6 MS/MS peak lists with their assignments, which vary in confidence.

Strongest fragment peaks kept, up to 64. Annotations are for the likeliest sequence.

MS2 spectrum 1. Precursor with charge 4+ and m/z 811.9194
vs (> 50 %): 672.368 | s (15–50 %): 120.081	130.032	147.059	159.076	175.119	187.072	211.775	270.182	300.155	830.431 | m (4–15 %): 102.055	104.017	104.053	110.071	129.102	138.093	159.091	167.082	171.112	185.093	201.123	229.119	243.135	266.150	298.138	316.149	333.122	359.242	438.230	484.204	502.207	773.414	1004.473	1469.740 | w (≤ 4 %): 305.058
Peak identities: y1 +R 175.119, y3 +LA 359.242, y6 +PTD 672.368, y7 +T 773.414, y8 +G 830.431, y9 +C[+71.0371] 1004.473, y14 1469.740, b2 +GE 187.072, b3 +L 300.155, b5 +SD 502.207, b5-H2O 484.204, a2 159.076, internal-PS-H2O 167.082, internal-AV 171.112, internal-PS 185.093, internal-LS 201.123, internal-DL 229.119, internal-EL 243.135, internal-LSD-H2O 298.138, internal-LSD 316.149, internal-C[+71.0371]GT 333.122, immonium E 102.055, immonium H 110.071
Suggested sequence: GELSDPSVTALELAAALHPTPAVC[+71.0371]GTPTDLAR
Match probability: 0.90
Not ruled out: none found

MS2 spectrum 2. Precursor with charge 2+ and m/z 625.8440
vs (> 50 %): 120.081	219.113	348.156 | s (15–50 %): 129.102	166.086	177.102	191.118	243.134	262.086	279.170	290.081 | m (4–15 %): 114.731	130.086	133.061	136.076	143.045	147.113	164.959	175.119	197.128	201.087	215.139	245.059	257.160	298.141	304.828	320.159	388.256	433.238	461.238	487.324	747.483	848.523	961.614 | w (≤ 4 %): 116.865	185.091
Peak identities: y1 +K 147.113, y3 +LQ 388.256, y4 +V 487.324, y6 +FL 747.483, y7 +T 848.523, y8 +L 961.614, b2 +DC[+71.0371] 290.081, y1-H2O 129.102, y1-NH3 130.086, y2-H2O 257.160, a2 262.086, immonium F 120.081
Suggested sequence: DC[+71.0371]LTFLVLQK
Match probability: 0.90
Not ruled out: none found

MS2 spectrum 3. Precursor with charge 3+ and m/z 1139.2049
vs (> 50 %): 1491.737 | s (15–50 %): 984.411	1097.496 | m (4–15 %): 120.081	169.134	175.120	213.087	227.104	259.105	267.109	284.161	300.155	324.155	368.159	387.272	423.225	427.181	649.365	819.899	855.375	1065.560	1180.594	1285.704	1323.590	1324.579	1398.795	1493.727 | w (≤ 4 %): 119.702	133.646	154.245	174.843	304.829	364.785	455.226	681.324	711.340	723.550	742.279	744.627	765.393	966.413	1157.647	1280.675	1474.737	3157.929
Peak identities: y1 +R 175.120, y3 +VL 387.272, y5 +FD 649.365, y9 1065.560, y10 +D 1180.594, y13 +PDV 1491.737, y14^2 +F 819.899, b2 +EH 267.109, b3 +T 368.159, b6 +AC[+71.0371]E 742.279, b7 +I 855.375, b8 +E 984.411, b9 +L 1097.496, b11 +PE 1323.590, internal-PD 213.087, internal-PE 227.104, internal-SNG 259.105, internal-PVS 284.161, internal-PEP 324.155, internal-PEPV 423.225, internal-PDVD 427.181, internal-PVSNG 455.226, immonium F 120.081
Suggested sequence: EHTAC[+71.0371]EIELPEPVSNGFPDVDTSIDFDVLR
Match probability: 0.90
Not ruled out: none found

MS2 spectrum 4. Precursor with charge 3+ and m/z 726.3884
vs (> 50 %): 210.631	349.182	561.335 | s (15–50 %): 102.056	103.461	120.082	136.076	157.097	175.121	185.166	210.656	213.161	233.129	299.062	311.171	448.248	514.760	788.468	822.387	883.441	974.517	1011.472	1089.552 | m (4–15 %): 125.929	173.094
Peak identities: y1 +R 175.121, y3 +SS 349.182, y4 +V 448.248, y5 +L 561.335, y7 +NI 788.468, y9 +GE 974.517, y10 +D 1089.552, b2 +LV 213.161, a2 185.166, immonium E 102.056, immonium Y 136.076
Suggested sequence: LVSNISPYLTDGENILVSSR
Match probability: 0.90
Not ruled out: none found
Cleavages seen: 8 of 19; Order not shown by the fragments: L1-V2, S3-T10, G12-E13, N14-I15

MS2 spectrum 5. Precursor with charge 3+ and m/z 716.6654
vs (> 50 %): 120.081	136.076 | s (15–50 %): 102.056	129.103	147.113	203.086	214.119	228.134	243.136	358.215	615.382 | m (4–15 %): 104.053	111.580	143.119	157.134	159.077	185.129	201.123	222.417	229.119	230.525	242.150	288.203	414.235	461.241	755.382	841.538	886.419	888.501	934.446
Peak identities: y1 +K 147.113, y6 755.382, y7 +M 886.419, b3 +GGV 214.119, y1-H2O 129.103, internal-AL-CO 157.134, internal-AL 185.129, internal-SL 201.123, internal-MA 203.086, internal-LN 228.134, internal-LE 243.136, immonium E 102.056, immonium M 104.053, immonium F 120.081, immonium Y 136.076
Suggested sequence: GGVYSEGPMAALEMSLNFM[+15.9949]K
Match probability: 0.40
Not ruled out: GGVYSEGPMAALEM[+15.9949]SLNFMK (confidence 0.20); anything else (confidence 0.40)

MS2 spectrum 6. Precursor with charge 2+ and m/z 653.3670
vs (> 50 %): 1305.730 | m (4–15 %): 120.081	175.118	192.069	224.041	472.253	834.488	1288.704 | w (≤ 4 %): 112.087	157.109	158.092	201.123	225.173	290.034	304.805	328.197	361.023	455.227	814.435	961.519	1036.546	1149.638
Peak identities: y1 +R 175.118, y8 834.488, y10 +SD 1036.546, y11 +L 1149.638, b4 472.253, b8 814.435, b9 +F 961.519, y1-H2O 157.109, y1-NH3 158.092, y3-NH3 328.197, b4-NH3 455.227, precursor 1305.730, immonium R-NH3 112.087, immonium F 120.081
Suggested sequence: RLSDGTLAFIGR
Match probability: 0.99
Not ruled out: none found
Cleavages seen: 6 of 11; Order not shown by the fragments: S3-D4, G5-A8, I10-G11

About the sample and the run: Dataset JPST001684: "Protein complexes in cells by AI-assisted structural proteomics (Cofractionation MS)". The sample was obtained from Bacillus subtilis subsp. subtilis str. 168. Enzyme used for proteolysis: trypsin. Data were collected on Q Exactive.